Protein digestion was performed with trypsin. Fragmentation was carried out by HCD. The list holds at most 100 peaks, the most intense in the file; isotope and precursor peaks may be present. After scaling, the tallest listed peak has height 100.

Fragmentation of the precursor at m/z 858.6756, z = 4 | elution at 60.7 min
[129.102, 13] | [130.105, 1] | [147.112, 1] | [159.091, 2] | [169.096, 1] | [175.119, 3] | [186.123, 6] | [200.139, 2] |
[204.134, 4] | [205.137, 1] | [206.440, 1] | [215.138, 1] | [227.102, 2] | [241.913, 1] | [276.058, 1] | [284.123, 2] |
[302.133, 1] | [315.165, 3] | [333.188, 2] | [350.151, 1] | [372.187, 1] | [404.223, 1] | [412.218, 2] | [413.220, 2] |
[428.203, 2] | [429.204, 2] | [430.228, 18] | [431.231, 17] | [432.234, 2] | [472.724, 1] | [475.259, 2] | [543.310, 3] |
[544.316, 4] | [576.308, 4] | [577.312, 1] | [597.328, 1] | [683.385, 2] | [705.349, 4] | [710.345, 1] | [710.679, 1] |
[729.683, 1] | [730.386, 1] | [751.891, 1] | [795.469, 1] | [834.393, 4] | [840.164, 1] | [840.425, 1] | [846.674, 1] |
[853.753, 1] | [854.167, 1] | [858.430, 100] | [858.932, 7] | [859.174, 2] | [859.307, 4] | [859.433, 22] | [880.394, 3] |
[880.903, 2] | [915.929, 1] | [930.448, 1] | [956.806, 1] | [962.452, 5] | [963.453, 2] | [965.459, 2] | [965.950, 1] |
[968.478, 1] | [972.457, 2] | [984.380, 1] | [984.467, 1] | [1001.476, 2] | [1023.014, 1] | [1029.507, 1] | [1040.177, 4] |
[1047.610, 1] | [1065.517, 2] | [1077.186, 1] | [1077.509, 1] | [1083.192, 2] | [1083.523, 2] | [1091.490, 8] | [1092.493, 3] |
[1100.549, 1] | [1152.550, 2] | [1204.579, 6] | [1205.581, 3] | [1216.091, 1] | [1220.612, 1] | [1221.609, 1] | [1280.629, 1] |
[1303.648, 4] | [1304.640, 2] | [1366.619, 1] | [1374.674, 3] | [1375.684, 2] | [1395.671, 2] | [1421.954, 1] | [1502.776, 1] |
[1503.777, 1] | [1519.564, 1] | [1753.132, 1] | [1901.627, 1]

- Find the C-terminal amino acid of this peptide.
  Arginine (R).

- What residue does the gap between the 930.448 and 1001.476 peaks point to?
  The spacing of 71.028 matches alanine (A), whose residue mass is 71.037.

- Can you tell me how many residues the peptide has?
  The peptide is 34 residues long.

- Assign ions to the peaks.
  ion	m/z
y10	1091.490
b2	186.123
y11	1204.579
y9	962.452
y8	834.393
y7	705.349
y12	1303.648
y6	576.308
y13	1374.674
y10 iso1	1092.493
y1	175.119
b18++	880.394
y11 iso1	1205.581
b3	315.165
y13 iso1	1375.684
b18++ iso1	880.903
y9 iso1	963.453
int(AK)	200.139
y5	475.259
b20++	965.459
y3	333.188
b11	1001.476
int(ETA-H2O)	284.123
b10	930.448
y20++	1023.014
y14	1502.776
b22+++	710.345
y25+++	853.753
y4	404.223
b22+++ iso1	710.679
b11-NH3	984.467
y14 iso1	1503.777
y9-H2O++	472.724
parent-H2O++++	854.167
y6 iso1	577.312
y23++	1216.091
int(ETA)	302.133
int(LT)	215.138
b2-NH3	169.096
b21++	1029.507
b4	372.187
y14++	751.891

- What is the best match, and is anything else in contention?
  GKEGSALTEGAKEEGGEEVAKAVLEQEETAAASR [confident, 99%]

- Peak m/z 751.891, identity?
  It is y14++ at m/z 751.891: the last 14 residues (KAVLEQEETAAASR), charge 2+.